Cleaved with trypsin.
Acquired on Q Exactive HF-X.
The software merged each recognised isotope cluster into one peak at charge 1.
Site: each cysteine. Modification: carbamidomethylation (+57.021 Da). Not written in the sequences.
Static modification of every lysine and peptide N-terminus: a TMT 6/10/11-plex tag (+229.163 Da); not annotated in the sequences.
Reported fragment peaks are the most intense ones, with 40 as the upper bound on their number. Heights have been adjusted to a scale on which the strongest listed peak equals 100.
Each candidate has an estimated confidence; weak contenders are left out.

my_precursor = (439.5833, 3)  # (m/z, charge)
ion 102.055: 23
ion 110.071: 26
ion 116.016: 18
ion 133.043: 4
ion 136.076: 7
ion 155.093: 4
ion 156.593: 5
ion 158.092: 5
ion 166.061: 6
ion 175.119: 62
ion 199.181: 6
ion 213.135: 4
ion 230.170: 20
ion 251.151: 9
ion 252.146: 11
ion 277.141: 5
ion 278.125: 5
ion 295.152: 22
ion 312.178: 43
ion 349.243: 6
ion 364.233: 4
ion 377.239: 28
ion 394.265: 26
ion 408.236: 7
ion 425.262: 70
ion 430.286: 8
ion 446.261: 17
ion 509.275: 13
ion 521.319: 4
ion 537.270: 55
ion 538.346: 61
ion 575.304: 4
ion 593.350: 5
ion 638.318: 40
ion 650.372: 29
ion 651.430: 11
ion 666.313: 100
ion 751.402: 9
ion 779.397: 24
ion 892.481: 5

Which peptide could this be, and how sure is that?
FCELLIHR
Certainty: 0.99

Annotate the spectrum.
175.12,y1
312.18,y2
156.59,y2++
425.26,y3
213.14,y3++
538.35,y4
651.43,y5
377.24,b1
537.27,b2
666.31,b3
779.40,b4
892.48,b5
158.09,y1-NH3
295.15,y2-NH3
408.24,y3-NH3
521.32,y4-NH3
349.24,a1
509.28,a2
638.32,a3
751.40,a4
251.15,IH internal
364.23,LIH internal
102.06,imm. E
110.07,imm. H
133.04,imm. C(cam)
230.17,intact tag

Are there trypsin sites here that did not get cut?
None.

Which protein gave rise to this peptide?
Ankyrin repeat and KH domain-containing protein 1 (ANKHD1, Q8IWZ3), residues 1307 to 1314.